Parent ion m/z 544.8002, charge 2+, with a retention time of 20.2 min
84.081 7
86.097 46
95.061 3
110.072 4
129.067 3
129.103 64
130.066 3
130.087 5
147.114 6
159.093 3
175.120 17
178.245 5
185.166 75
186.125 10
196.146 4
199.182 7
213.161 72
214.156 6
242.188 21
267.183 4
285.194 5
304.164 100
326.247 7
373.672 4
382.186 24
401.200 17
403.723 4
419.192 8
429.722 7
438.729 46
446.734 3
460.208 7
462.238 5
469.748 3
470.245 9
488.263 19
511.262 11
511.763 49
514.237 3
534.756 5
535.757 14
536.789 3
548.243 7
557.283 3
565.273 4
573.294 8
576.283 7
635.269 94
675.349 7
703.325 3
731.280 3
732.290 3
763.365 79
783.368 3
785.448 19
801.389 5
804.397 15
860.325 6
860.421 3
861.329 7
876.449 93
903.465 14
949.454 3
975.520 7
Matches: {"IVIKSEDER": "confident"}
Modifications: none
Formula: C46H81N13O17
Calculated mass: 1087.5873 Da
Share of listed intensity explained: 68%
Backbone bonds with an ion: 7 of 8
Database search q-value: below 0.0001
Neutral mass: 1087.586 Da
Annotated peaks: immonium K-NH3 at 84.081, immonium L/I at 86.097, y1 at 175.120, a2 at 185.166, b2 at 213.161, int IK at 242.188, y2 at 304.164, b3 at 326.247, y6-NH3(2+) at 373.672, y6(2+) at 382.186, y3 at 419.192, y7-H2O(2+) at 429.722, y7(2+) at 438.729, int KSED at 460.208, y8(2+) at 488.263, y5 at 635.269, y6 at 763.365, b7 at 785.448, y7 at 876.449, y8 at 975.520

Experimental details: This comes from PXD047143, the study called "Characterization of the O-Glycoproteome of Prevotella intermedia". Sampled organism(s): Prevotella intermedia ATCC 25611 = DSM 20706. Conditions of this sample: strain: ATCC 25611. Proteolysis: trypsin. Acquisition instrument: Orbitrap Fusion Lumos.